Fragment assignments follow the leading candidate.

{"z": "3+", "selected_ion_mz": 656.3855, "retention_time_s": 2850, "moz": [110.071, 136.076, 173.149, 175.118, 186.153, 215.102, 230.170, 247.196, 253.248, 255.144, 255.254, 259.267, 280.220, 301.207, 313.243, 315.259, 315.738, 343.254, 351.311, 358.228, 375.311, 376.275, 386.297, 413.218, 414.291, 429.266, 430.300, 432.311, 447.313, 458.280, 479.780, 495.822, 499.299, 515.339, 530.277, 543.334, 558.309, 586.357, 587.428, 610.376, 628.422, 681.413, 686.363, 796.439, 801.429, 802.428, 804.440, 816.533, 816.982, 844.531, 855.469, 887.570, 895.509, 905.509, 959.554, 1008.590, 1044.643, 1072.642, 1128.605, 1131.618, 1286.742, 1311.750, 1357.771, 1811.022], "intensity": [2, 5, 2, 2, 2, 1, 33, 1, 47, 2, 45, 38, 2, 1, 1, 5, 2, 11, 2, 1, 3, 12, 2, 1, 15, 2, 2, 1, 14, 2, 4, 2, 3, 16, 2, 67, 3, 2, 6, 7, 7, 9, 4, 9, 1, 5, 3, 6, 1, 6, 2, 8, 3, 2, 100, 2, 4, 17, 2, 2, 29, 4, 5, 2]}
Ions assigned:
ion	m/z
y1	376.28
y2	447.31
y3	610.38
y4	681.41
y5	796.44
y6	895.51
y7	1008.59
b1	587.43
b4	844.53
b5	959.55
b6	1072.64
b7^2	586.36
b8	1286.74
b9	1357.77
a4	816.53
a6	1044.64
imm Y	136.08
cleaved tag	230.17
Candidates, best first:
- (tmt)-K(tmt)AGEDLVDAYAK(tmt), near certain, 99%
Modifications: a TMT 6/10/11-plex tag on the N-terminus, a TMT 6/10/11-plex tag on K1 and a TMT 6/10/11-plex tag on K12 | Formula: C80[13C]12H150N17[15N]3O26 | Precursor error: +0.1 ppm | Backbone bonds with an ion: 9 of 11 | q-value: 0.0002 | Source protein: Serine protease eda2 (KIW84_042964, A0A9D4XE43) | Location: 290-301 | Species: Pisum sativum | Observed mass: 1966.135 Da | Residues whose order the peaks leave open: A2-E4

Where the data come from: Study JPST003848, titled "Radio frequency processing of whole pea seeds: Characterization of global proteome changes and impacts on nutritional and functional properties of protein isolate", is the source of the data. In terms of species, the sample is from Lathyrus oleraceus subsp. oleraceus. The sample: material: seed protein isolate. Digestion: trypsin. Spectra were acquired on Q Exactive.